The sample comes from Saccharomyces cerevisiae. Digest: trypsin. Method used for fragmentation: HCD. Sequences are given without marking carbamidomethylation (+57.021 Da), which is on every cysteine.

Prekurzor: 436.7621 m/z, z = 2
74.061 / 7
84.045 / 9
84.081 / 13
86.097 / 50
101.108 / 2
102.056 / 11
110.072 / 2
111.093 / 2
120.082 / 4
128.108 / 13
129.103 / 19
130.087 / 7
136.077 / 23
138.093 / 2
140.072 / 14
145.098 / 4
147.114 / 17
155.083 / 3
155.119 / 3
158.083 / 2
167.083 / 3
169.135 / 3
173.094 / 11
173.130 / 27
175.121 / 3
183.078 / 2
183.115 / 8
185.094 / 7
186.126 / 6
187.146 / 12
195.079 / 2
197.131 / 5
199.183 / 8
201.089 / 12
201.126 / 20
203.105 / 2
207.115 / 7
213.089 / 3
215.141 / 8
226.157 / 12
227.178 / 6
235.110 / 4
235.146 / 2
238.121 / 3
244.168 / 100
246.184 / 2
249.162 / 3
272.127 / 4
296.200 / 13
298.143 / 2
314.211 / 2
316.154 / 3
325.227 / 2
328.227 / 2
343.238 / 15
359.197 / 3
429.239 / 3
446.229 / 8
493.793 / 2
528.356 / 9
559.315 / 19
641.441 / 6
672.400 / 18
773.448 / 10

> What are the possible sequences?
VTILSDPK
Confidence: 99%

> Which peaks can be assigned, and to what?
y2+ 244.168, immonium L/I 86.097, a2+ 173.130, b2+ 201.126, y1-H2O+ 129.103, y5+ 559.315, y6+ 672.400, y1+ 147.114, immonium K-NH3 84.081, b3-H2O+ 296.200, y2-H2O+ 226.157, TI-CO internal 187.146, y7+ 773.448, y4+ 446.229, IL-CO internal 199.183, TI internal 215.141, b2-H2O+ 183.115, DP-CO internal 185.094, y1-NH3+ 130.087, immonium T 74.061, IL internal 227.178, TI-H2O internal 197.131, LSD internal 316.154, DP internal 213.089, ILSD internal 429.239, y3+ 359.197, immonium K 101.108, LSD-H2O internal 298.143, b3+ 314.211, TIL internal 328.227